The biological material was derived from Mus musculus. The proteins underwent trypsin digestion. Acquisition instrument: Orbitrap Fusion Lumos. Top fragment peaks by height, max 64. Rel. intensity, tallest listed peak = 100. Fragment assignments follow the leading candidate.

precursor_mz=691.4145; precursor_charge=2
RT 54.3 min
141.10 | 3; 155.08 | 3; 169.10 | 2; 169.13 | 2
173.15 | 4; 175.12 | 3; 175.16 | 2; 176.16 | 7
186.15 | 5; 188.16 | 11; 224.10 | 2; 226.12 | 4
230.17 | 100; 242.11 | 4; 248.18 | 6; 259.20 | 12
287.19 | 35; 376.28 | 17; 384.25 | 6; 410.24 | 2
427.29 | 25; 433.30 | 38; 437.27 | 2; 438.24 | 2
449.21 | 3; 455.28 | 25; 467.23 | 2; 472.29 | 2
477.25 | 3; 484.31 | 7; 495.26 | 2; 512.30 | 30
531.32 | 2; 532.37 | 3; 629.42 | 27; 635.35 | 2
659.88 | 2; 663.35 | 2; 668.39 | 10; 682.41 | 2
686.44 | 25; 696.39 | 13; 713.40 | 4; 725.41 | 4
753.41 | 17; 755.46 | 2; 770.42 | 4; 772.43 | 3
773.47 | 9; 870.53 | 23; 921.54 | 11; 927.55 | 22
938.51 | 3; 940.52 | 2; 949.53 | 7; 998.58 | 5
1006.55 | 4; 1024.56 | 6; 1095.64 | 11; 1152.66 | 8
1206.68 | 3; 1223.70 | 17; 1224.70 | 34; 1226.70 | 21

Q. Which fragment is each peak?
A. 376.28 is y(1), 433.30 is y(2), 532.37 is y(3), 629.42 is y(4), 686.44 is y(5), 773.47 is y(6), 870.53 is y(7), 927.55 is y(8), 998.58 is y(9), 1095.64 is y(10), 287.19 is b(1), 384.25 is b(2), 455.28 is b(3), 512.30 is b(4), 696.39 is b(6), 753.41 is b(7), 949.53 is b(9), 1006.55 is b(10), 755.46 is y(6)-H2O, 437.27 is b(3)-H2O, 259.20 is a(1), 427.29 is a(3), 484.31 is a(4), 668.39 is a(6), 725.41 is a(7), 921.54 is a(9), 682.41 is p-H2O^2, 141.10 is int(PA-CO), 155.08 is int(GP), 169.10 is int(PA), 224.10 is int(GPS-H2O), 226.12 is int(PAG), 242.11 is int(GPS), 438.24 is int(PSGPV), 467.23 is int(PAGPSG), 495.26 is int(PSGPVG), 230.17 is tag ion

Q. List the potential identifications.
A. [+229.1629]-GPAGPSGPVGK[+229.1629]
Probability: 0.99

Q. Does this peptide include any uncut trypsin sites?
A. No, none.

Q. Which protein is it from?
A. Collagen alpha-2(I) chain (Col1a2, Q01149), residues 1060 to 1070.

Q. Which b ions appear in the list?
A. b1, b2, b3, b4, b6, b7, b9 and b10.